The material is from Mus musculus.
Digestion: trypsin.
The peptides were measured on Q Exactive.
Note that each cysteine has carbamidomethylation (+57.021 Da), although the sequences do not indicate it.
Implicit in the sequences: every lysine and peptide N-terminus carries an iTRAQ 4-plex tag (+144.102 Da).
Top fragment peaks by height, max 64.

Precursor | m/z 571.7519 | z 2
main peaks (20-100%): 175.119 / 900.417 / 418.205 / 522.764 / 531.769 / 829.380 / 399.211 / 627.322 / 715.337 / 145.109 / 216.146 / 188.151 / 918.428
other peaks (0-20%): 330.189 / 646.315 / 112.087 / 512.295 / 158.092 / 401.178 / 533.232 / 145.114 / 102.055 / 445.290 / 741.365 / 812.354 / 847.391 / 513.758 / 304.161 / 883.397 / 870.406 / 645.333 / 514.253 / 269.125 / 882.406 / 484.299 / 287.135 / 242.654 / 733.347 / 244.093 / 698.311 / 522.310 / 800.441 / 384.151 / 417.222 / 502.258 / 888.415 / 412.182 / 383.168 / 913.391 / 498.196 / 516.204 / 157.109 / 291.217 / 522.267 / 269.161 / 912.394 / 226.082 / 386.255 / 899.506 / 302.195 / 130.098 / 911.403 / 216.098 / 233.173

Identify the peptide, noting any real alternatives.
ANS[+79.9663]LDNER - 99%

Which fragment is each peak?
ion	m/z
immonium E	102.055
immonium R-NH3	112.087
whole tag	145.109
y1-H2O	157.109
y1-NH3	158.092
y1	175.119
a1	188.151
internal NE-CO	216.098
b1	216.146
internal NE-H2O	226.082
internal NE	244.093
y2-NH3	287.135
a2	302.195
y2	304.161
b2	330.189
b3-H3PO4	399.211
y3-NH3	401.178
y3	418.205
b4-H3PO4	512.295
y4-NH3	516.204
prec-H3PO4²⁺	522.764
y4	533.232
b5-H3PO4	627.322
y5	646.315
y6-H3PO4	715.337
b6-H3PO4	741.365
y7-H3PO4	829.380
b7-H3PO4	870.406